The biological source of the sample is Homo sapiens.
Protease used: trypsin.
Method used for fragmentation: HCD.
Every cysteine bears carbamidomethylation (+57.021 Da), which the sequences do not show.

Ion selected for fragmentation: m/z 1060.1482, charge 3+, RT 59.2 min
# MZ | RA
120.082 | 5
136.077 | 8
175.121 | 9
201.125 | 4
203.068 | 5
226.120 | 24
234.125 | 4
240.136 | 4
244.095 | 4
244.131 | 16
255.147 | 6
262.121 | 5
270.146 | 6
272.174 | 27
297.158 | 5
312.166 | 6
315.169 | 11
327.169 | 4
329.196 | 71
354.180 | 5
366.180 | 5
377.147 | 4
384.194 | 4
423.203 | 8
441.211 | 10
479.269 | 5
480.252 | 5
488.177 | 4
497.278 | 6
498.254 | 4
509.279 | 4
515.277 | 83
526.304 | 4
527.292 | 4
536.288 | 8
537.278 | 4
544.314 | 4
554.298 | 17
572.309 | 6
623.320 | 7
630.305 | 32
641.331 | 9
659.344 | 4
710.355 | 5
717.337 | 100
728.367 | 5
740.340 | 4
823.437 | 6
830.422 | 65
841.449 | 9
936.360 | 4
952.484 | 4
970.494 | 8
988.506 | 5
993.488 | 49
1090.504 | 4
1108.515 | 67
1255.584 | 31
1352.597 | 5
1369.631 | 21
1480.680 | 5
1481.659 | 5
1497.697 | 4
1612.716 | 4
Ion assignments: 175.121 y1 +R; 272.174 y2 +P; 329.196 y3 +G; 515.277 y4 +W; 630.305 y5 +D; 717.337 y6 +S; 830.422 y7 +L; 993.488 y8 +Y; 1108.515 y9 +D; 1255.584 y10 +F; 1369.631 y11 +N; 1497.697 y12 +Q; 1612.716 y13 +D; 244.131 b3 +GSV; 315.169 b4 +A; 572.309 b7 +GSL; 659.344 b8 +S; 988.506 b11 +SLE; 255.147 y2-17; 312.166 y3-17; 498.254 y4-17; 1090.504 y9-18; 1352.597 y11-17; 740.340 y12-18(2+); 226.120 b3-18; 297.158 b4-18; 354.180 b5-18; 441.211 b6-18; 554.298 b7-18; 641.331 b8-18; 728.367 b9-18; 841.449 b10-18; 970.494 b11-18; 544.314 a7; 201.125 int. SL; 203.068 int. SD; 234.125 int. NF-28; 244.095 int. DQ; 262.121 int. NF; 377.147 int. NFD; 120.082 imm(F); 136.077 imm(Y)
Call: GSVAGSLSSLESTTSDSDQNFDYLSDWGPR [firm]
Precursor mass error: +6.8 ppm | Share of listed intensity explained: 88% | Backbone bonds with an ion: 18 of 29 | Measured neutral mass: 3177.423 Da